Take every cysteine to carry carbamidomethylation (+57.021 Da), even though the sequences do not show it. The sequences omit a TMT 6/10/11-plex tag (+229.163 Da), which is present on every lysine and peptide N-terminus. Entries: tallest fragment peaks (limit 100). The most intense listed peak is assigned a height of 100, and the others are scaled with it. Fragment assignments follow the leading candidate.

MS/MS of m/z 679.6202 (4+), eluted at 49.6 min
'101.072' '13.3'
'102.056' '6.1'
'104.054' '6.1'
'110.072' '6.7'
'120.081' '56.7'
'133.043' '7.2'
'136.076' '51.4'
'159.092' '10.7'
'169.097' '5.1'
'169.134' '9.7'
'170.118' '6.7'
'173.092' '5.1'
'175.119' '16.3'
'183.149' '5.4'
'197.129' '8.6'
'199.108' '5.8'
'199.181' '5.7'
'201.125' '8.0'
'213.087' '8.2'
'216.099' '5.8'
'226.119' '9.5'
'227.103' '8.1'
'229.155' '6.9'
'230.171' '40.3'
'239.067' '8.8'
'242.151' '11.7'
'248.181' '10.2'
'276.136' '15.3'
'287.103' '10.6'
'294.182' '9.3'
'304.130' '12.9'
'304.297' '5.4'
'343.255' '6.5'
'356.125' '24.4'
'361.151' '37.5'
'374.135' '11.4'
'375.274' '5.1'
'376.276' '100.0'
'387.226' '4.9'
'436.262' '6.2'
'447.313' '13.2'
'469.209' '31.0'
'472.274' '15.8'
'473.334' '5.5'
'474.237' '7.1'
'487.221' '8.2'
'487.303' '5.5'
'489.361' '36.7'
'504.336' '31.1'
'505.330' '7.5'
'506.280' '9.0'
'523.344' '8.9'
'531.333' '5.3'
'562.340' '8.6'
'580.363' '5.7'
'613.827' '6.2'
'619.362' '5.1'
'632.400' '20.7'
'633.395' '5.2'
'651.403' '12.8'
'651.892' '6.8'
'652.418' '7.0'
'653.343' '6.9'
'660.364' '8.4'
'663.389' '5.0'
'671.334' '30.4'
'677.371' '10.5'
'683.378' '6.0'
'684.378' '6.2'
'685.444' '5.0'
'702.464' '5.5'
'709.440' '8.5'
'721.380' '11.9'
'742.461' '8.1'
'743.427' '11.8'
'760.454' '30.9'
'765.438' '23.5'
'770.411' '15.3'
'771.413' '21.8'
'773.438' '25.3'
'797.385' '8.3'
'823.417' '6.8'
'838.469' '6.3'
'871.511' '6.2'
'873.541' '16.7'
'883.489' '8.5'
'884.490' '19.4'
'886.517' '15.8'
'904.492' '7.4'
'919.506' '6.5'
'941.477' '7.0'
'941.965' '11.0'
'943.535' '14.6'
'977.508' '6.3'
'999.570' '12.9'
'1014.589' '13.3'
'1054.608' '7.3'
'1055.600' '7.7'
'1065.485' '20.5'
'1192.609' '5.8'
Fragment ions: 376.276 y1 +K; 489.361 y2 +I; 652.418 y3 +Y; 709.440 y4 +G; 531.333 b3 +SLT; 765.438 b5 +FS; 977.508 b7 +PD; 1192.609 b9 +SQ; 101.072 Q immonium; 120.081 F immonium; 136.076 Y immonium; 230.171 whole tag
Match: SLTFSPDSQLLVTASDDGYIK (fairly high)
Chemical formula: C116[13C]8H197N25[15N]2O40 | Theoretical neutral mass: 2714.4420 Da | Error: +3.6 ppm | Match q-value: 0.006 | Source protein: Superkiller complex protein 8 (Skic8, Q4V7A0) | Species: Rattus norvegicus | Observed mass: 2714.452 Da

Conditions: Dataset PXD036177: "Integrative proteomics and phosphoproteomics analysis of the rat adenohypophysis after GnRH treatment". Sample species: Rattus norvegicus. Conditions of this sample: material: adenohypophysis; multiplexed conditions: negative control and GnRH (gonadorelin) treated. Proteins were proteolysed with trypsin. Mass spectrometer: Q Exactive HF. Fragmentation method: HCD.